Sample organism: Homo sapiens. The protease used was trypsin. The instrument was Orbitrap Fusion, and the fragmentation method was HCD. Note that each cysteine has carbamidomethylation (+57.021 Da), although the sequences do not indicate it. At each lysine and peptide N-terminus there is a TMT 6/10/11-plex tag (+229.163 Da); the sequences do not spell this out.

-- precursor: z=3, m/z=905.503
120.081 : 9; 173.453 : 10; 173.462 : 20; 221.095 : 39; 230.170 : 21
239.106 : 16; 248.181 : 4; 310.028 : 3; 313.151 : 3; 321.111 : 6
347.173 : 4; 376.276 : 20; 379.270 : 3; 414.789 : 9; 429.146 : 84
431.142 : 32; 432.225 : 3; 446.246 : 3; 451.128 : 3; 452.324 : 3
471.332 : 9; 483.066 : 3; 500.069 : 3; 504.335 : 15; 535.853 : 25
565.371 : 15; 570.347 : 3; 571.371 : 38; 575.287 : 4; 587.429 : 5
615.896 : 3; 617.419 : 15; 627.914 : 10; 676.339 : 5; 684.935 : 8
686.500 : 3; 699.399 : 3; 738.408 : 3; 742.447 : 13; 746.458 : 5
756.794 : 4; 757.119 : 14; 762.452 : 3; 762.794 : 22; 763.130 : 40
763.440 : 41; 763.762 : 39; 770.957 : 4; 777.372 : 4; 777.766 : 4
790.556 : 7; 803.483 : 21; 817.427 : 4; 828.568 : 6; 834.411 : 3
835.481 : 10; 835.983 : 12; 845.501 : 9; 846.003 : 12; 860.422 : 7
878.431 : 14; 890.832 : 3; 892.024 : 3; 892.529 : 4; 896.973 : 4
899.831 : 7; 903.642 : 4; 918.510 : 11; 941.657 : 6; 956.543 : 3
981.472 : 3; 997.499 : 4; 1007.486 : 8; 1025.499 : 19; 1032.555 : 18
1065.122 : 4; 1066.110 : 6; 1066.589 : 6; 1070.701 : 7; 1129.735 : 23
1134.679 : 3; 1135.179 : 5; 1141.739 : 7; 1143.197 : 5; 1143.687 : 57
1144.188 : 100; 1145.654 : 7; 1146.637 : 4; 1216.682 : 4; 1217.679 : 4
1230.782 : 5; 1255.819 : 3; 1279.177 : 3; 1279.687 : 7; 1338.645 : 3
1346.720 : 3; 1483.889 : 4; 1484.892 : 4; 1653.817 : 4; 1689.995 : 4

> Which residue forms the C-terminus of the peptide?
Lysine, K.

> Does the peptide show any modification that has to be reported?
No, none.

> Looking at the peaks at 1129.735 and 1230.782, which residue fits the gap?
With a residue mass of 101.048, threonine (T) matches the gap of 101.047.

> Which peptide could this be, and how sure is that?
SEETTTFPTGGFTPEIGKK
ID confidence: 0.99
Runners-up: none found

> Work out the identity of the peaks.
120.081 -> imm F; 230.170 -> whole tag; 376.276 -> y1; 446.246 -> b2; 452.324 -> y4²⁺; 565.371 -> y6²⁺; 575.287 -> b3; 615.896 -> y7²⁺; 676.339 -> b4; 746.458 -> y10²⁺; 790.556 -> y3; 845.501 -> y12²⁺; 846.003 -> y12²⁺ M+1; 860.422 -> b6-H2O; 878.431 -> b6; 899.831 -> precursor-NH3³⁺; 903.642 -> y4; 997.499 -> a7; 1007.486 -> b7-H2O; 1025.499 -> b7; 1129.735 -> y6; 1230.782 -> y7; 1689.995 -> y12

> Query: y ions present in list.
y1, y3, y4, y6, y7, y10 and y12.